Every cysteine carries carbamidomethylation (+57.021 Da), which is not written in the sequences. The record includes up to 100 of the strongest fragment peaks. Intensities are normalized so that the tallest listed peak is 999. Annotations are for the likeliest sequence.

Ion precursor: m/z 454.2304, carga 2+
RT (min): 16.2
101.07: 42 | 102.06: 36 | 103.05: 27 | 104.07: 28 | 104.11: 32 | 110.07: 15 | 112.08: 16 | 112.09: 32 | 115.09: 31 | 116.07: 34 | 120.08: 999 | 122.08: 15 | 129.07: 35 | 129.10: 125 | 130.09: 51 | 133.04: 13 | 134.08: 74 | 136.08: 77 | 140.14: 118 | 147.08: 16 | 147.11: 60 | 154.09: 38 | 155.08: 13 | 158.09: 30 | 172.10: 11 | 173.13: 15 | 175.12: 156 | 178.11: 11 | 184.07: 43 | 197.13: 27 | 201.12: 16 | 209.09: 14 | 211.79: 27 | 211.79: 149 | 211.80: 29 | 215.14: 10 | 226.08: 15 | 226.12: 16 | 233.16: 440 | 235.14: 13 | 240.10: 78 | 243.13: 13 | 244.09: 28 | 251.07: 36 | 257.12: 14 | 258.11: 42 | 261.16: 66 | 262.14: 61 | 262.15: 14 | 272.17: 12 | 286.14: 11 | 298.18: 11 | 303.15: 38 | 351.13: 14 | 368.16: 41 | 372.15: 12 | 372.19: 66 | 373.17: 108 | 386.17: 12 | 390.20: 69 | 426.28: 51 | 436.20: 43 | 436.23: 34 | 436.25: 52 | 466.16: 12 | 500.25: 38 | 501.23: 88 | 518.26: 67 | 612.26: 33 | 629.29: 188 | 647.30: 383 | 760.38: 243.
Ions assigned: 101.07: imm Q | 102.06: imm E | 120.08: imm F | 129.10: y1-H2O | 130.09: y1-NH3 | 147.11: y1 | 215.14: internal LE-CO | 226.08: internal EN-H2O | 233.16: a2 | 240.10: internal EQ-H2O | 243.13: internal LE | 244.09: internal EN | 258.11: internal EQ | 261.16: b2 | 372.15: internal QEN | 372.19: b3-H2O | 373.17: y3-NH3 | 390.20: b3 | 500.25: b4-H2O | 501.23: b4-NH3 | 518.26: b4 | 629.29: b5-H2O | 647.30: b5 | 760.38: y6
Suggested sequence: FLEQENK, probability 0.98
Modified residues: none
Elemental formula: C40H62N10O14
Error: +1.7 ppm
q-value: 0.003
Residues whose order the peaks leave open: none

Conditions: The sample: material: paint reconstruction (mock-up). The proteins underwent trypsin digestion. Fragmentation = HCD.